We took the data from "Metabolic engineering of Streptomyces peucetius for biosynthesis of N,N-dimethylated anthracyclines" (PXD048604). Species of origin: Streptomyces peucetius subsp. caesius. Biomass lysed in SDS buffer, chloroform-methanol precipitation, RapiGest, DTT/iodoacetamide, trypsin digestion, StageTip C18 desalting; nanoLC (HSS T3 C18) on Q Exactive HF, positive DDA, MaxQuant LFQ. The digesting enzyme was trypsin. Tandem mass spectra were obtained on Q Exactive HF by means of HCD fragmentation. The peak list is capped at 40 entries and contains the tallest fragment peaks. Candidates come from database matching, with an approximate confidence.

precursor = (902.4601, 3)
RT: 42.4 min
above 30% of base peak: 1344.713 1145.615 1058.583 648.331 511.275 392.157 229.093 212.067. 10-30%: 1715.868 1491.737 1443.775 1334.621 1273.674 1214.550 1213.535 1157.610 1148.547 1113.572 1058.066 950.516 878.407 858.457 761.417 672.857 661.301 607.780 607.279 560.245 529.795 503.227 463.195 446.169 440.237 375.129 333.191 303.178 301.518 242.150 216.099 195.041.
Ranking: {"NNYAQNTALSNAVAQSPSLLHAHQR": "very high"}
PTMs: none | Molecular formula: C114H181N39O38 | Matched intensity: 78% | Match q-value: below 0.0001 | Precursor neutral mass: 2704.358 Da | Residues whose order the peaks leave open: N6-T7, A8-L9, S10-A12, P17-L19, Q24-R25
Peak assignments:
303.178  y2 +QR
440.237  y3 +H
511.275  y4 +A
648.331  y5 +H
761.417  y6 +L
1058.583  y9 +PSL
529.795  y9 2+
1145.615  y10 +S
1273.674  y11 +Q
1344.713  y12 +A
672.857  y12 2+
1443.775  y13 +V
1715.868  y16 +SNA
858.457  y16 2+
950.516  y18 2+ +AL
1058.066  y20 2+ +NT
1157.610  y22 2+ +AQ
229.093  b2 +NN
392.157  b3 +Y
463.195  b4 +A
1113.572  y21-NH3 2+
212.067  b2-NH3
375.129  b3-NH3
446.169  b4-NH3
216.099  int. NT
242.150  int. AVA